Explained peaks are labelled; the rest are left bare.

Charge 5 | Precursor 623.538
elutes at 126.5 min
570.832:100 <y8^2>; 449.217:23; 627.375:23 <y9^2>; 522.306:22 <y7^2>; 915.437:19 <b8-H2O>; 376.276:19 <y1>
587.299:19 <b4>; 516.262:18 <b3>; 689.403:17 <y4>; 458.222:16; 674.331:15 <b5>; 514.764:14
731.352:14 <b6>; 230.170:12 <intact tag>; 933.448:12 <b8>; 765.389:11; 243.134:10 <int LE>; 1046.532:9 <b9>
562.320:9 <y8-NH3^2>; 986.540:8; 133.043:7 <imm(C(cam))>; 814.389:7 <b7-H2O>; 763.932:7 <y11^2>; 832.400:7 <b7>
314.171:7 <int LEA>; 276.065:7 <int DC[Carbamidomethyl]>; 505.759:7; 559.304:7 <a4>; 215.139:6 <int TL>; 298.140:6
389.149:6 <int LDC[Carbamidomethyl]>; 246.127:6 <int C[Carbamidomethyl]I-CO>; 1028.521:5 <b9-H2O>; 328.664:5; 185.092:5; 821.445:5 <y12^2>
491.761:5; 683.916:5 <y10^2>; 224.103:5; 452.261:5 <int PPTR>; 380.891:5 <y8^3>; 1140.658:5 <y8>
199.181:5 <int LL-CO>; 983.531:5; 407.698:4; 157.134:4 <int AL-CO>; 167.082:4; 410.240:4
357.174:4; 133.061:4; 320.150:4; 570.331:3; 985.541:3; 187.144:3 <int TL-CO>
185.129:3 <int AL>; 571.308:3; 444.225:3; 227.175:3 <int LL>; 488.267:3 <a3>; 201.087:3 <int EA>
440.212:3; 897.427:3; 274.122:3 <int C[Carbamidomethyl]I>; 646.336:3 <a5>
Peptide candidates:
1. [TMT6plex]-DGNASGTTLLEALDC[Carbamidomethyl]ILPPTRPTDK[TMT6plex]	99%
Modifications: a TMT 6/10/11-plex tag on the N-terminus, carbamidomethylation on C15 and a TMT 6/10/11-plex tag on K25 | Calculated mass: 3112.6480 Da | Intensity explained: 74% | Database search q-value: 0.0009 | Precursor neutral mass: 3112.654 Da | Residues the ladder does not order: D1-N3, L10-L13, P19-R21, P22-D24

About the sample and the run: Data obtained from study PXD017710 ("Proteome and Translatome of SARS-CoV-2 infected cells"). Source species: Homo sapiens. Recorded for this sample: run type: fraction series; material: cells; fraction: 5. The proteins underwent trypsin digestion. Fragmentation was carried out by HCD, with Q Exactive HF as the instrument.